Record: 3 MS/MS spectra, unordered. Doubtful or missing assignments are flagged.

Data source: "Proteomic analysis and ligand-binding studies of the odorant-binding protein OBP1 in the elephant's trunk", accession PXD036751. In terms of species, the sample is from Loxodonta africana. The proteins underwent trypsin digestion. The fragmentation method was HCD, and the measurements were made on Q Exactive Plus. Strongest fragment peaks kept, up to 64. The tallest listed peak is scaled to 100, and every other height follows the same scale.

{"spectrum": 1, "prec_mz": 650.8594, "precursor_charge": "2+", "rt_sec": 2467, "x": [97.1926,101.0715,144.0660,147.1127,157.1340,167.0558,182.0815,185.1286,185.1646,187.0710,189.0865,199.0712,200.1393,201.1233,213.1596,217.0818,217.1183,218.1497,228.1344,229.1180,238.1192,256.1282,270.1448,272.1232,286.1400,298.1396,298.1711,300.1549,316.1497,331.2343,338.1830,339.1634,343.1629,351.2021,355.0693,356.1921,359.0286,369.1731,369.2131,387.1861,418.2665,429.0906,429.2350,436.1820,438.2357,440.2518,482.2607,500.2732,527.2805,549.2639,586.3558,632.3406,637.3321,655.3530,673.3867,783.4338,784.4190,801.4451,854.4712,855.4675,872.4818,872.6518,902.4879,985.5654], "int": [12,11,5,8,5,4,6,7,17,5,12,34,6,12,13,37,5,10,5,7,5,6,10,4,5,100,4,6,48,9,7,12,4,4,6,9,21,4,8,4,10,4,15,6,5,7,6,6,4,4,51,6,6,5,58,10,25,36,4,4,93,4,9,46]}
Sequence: DIGLTQSPASLAK (0.75); or none of these (0.25)
Observed mass: 1299.704 Da
Ions assigned: Imm-Q 101.0715, y1 147.1127, y2-H2O 200.1393, a2 201.1233, y2 218.1497, b2 229.1180, SPA-H2O internal 238.1192, SPA internal 256.1282, b3 286.1400, y3 331.2343, SPAS internal 343.1629, PASL internal 369.2131, y4 418.2665, PASLA internal 440.2518, b5-H2O 482.2607, b5 500.2732, y6 586.3558, y7 673.3867, y8-H2O 783.4338, y8-NH3 784.4190, y8 801.4451, y9 902.4879

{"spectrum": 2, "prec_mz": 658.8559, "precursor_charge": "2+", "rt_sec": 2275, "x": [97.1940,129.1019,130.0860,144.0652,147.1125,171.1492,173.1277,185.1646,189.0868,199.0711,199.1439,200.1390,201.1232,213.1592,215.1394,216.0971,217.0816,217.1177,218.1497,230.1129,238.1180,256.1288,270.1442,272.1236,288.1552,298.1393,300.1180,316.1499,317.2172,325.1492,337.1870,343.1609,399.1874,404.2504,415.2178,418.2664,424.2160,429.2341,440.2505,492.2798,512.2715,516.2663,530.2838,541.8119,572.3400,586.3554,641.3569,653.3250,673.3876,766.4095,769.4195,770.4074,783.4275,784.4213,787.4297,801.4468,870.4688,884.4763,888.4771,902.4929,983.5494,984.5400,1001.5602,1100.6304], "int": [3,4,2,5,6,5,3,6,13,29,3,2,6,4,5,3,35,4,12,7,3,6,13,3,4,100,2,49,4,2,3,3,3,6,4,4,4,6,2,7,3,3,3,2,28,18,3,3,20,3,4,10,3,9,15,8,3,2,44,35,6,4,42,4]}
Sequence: DISVTQSPASLAK (0.75); or none of these (0.25)
Observed mass: 1315.697 Da
Ions assigned: y1-H2O 129.1019, y1-NH3 130.0860, y1 147.1125, y2-H2O 200.1390, a2 201.1232, QS internal 216.0971, y2 218.1497, TQ internal 230.1129, SPA-H2O internal 238.1180, SPA internal 256.1288, a3 288.1552, b3-H2O 298.1393, b3 316.1499, SPAS internal 343.1609, b4 415.2178, y4 418.2664, PASLA internal 440.2505, y10-H2O++ 492.2798, b5 516.2663, y6 586.3554, y7 673.3876, y8-NH3 784.4213, y8 801.4468, y9-H2O 884.4763, y9 902.4929, y10-H2O 983.5494, y10-NH3 984.5400, y10 1001.5602

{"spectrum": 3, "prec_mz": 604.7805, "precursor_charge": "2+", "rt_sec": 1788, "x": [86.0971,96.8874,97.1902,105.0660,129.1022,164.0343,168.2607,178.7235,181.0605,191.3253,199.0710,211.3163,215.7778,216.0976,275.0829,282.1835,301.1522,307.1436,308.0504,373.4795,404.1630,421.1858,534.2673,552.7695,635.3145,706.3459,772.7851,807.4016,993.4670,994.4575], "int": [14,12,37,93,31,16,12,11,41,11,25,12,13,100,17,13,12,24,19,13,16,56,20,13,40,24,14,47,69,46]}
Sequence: SQGETATINC[Carbamidomethyl]K (0.75); or none of these (0.25)
Observed mass: 1207.546 Da
Ions assigned: Imm-L/I 86.0971, y1-H2O 129.1022, b2-NH3 199.0710, b2 216.0976, NC[Carbamidomethyl] internal 275.0829, y2 307.1436, y3-NH3 404.1630, y3 421.1858, y4 534.2673, y5 635.3145, y6 706.3459, y7 807.4016, y9 993.4670